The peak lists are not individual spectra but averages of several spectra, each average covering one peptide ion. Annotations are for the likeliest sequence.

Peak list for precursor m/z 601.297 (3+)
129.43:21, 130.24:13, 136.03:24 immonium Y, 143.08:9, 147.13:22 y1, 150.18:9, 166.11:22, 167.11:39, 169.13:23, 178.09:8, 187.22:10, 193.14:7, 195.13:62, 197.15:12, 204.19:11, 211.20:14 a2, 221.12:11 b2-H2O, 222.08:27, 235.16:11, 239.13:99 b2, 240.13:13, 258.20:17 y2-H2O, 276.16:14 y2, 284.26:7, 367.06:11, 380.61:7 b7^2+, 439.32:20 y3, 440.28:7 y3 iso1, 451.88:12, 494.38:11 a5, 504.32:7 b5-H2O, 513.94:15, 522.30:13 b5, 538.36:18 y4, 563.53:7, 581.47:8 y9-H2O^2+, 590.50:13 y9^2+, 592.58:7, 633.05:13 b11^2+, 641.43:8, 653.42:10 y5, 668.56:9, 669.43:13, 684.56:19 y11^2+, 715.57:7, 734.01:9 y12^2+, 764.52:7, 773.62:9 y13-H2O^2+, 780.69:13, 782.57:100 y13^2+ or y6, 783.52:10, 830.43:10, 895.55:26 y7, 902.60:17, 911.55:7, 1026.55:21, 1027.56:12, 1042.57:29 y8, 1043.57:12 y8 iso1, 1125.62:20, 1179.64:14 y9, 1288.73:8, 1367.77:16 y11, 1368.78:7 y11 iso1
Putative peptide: THPVSTHFLEDVYEK
Match confidence: near certain, 99%
Modifications: none; Chemical formula: C82H120N20O26; Monoisotopic mass: 1800.8683 Da; Matched intensity: 53%; Backbone bonds with an ion: 12 of 14; Residues the ladder does not order: T1-H2, L9-E10

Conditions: The sample analysed here came from Zea mays. Precursors were fragmented using HCD. MS2 resolution: low (0.5 m/z tolerance).